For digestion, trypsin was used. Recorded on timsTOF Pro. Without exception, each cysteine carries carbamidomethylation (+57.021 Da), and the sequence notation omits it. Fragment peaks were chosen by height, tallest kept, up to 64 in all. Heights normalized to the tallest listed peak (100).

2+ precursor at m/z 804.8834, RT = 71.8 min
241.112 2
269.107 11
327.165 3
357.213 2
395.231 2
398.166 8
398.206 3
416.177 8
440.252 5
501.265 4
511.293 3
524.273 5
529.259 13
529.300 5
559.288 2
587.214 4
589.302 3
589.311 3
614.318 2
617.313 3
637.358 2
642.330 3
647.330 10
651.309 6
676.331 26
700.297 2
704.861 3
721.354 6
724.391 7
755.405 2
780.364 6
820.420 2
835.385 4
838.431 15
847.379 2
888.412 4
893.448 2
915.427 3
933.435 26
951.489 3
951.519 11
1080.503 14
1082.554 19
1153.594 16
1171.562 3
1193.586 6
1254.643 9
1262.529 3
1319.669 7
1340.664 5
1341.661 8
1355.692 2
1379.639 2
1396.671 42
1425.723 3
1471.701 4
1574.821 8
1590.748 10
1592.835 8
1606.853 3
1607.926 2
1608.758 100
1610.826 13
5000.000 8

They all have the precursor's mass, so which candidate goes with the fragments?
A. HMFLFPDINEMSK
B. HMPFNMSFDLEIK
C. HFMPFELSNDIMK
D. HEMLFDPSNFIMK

Answer: A
Per candidate, the matched b and y ions number 11 for A, 3 for B, 4 for C and 1 for D.

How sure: 0.99
Fragment ions: {"241.112": "a2", "269.107": "b2", "398.166": "b3-H2O", "416.177": "b3", "501.265": "a4", "529.259": "b4", "676.331": "b5", "700.297": "PDINEM internal", "721.354": "y6", "888.412": "b7", "915.427": "y8-H2O", "933.435": "y8", "1080.503": "y9", "1193.586": "y10", "1340.664": "y11", "1471.701": "y12", "1608.758": "precursor"}
Another precursor seems to contribute: VIPQFMLQGGDFTR/2 at m/z 804.91, with y7 780.364, y8 893.448, y10 1171.562, y12 1396.671